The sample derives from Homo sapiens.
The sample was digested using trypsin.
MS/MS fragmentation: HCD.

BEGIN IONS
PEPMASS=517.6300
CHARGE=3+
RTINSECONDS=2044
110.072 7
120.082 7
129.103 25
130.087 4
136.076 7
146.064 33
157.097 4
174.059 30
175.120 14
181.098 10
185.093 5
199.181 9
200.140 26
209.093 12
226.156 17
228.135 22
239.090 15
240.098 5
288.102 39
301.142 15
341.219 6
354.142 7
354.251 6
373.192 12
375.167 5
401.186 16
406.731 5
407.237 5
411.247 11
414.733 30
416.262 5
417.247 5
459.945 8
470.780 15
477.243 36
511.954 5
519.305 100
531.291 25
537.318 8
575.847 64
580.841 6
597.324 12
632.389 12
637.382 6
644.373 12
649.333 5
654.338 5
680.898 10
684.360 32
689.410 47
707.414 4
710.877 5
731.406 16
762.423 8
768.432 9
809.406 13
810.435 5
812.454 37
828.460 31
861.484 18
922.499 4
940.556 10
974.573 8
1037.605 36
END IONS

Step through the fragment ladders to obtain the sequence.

Precursor m/z = 517.6300, charge = 3+, neutral mass = 1549.868 Da.

We read the y series from the C-terminus, starting from water plus a proton (19.018):
y1 175.120: +156.102 = R
y3 411.247: +236.127 = maybe H + V; order not shown
y4 597.324: +186.077 = W
y5 684.360: +87.036 = S
y6 812.454: +128.094 = K
y7 940.556: +128.102 = K
y8 1037.605: +97.049 = P
Subtract the last y ion from the whole peptide (MH+): 513.27 = an unread stretch

For the b series, read from the N-terminus and start from a proton (1.007):
b1 174.059: +173.052 = M with the terminal +42.01
b2 288.102: +114.043 = N
b3 401.186: +113.084 = L/I

Between the cleavages of b 401.186 and y 1037.605, by the precursor mass: 113.09 = L/I

What the steps support is (+42.01)-MNLLPKKSW[236.127 Da]R; they leave the rest open. Mass does not tell L from I, so L stands for either.

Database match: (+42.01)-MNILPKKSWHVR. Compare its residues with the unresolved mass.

236.127 Da is HV, whose residues add up to 236.127.
The peptide's calculated mass is 1549.855 Da.

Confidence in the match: high
Annotated peaks:
y1	175.12
y3	411.25
y4	597.32
y5	684.36
y6	812.45
y6^2	406.73
y7	940.56
y7^2	470.78
y8	1037.61
y8^2	519.31
y9^2	575.85
y10^2	632.39
y11^2	689.41
y11^3	459.95
b1	174.06
b2	288.10
b3	401.19
y11-17^2	680.90
a1	146.06
a3	373.19
precursor-17^3	511.95
internal NI-28	200.14
internal PK	226.16
internal NI	228.14
internal NIL	341.22
internal PKK	354.25
Imm-H	110.07